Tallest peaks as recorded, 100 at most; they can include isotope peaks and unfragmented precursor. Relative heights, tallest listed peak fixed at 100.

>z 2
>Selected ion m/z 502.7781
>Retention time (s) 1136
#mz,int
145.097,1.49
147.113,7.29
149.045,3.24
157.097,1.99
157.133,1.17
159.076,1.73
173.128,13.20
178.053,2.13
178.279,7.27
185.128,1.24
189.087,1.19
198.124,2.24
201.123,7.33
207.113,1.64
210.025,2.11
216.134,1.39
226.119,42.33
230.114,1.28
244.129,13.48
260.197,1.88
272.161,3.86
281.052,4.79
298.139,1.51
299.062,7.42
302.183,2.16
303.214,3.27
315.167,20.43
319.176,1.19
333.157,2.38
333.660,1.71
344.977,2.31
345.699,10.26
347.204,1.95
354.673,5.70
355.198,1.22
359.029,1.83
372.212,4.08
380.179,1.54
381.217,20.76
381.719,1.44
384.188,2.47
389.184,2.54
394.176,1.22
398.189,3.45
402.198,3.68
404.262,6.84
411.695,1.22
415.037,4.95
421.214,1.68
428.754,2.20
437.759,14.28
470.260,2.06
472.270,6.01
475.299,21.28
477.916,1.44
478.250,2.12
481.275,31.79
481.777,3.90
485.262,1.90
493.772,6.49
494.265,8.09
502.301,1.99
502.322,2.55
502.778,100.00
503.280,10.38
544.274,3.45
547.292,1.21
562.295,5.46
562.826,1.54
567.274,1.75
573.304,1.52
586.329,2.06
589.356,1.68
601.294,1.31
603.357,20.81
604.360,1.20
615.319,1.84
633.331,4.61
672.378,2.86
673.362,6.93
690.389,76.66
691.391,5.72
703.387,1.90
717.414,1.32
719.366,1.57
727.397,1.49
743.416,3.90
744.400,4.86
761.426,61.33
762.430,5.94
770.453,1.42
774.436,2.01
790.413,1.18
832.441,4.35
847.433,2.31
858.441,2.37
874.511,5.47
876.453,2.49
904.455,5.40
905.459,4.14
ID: (+43.01)-SLASQATRK (fairly confident, 90%)
Modifications: carbamylation on the N-terminus; Chemical formula: C40H73N15O15; Calculated monoisotopic mass: 1003.5411 Da; Precursor error: +0.6 ppm; Matched intensity: 72%; Bond coverage: 8 of 8; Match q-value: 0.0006; Protein match: ADP-ribosylation factor GTPase-activating protein 3 (ARFGAP3, Q9NP61); Protein's organism: Homo sapiens; Observed mass: 1003.542 Da
Interpreted peaks: 147.113: y1 | 303.214: y2 | 404.262: y3 | 475.299: y4 | 603.357: y5 | 302.183: y5 2+ | 690.389: y6 | 345.699: y6 2+ | 761.426: y7 | 381.217: y7 2+ | 874.511: y8 | 437.759: y8 2+ | 244.129: b2 | 315.167: b3 | 402.198: b4 | 601.294: b6 | 858.441: b8 | 586.329: y5-NH3 | 672.378: y6-H2O | 673.362: y6-NH3 | 743.416: y7-H2O | 744.400: y7-NH3 | 372.212: y7-H2O 2+ | 428.754: y8-H2O 2+ | 226.119: b2-H2O | 384.188: b4-H2O | 421.214: b8-NH3 2+ | 216.134: a2 | 573.304: a6 | 493.772: prec-H2O 2+ | 494.265: prec-NH3 2+ | 502.778: prec 2+ | 157.133: internal LA-CO | 159.076: internal AS | 185.128: internal LA | 272.161: internal LAS | 381.719: y7 2+ iso1 | 503.280: prec 2+ iso1 | 604.360: y5 iso1 | 691.391: y6 iso1 | 762.430: y7 iso1

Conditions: Species in the dataset: Homo sapiens and Mus musculus. Conditions of this sample: genotype: JMJD5 catalytically dead mutant. The proteins underwent trypsin digestion. Mass spectrometer: Orbitrap Fusion Lumos. Fragmentation method: HCD.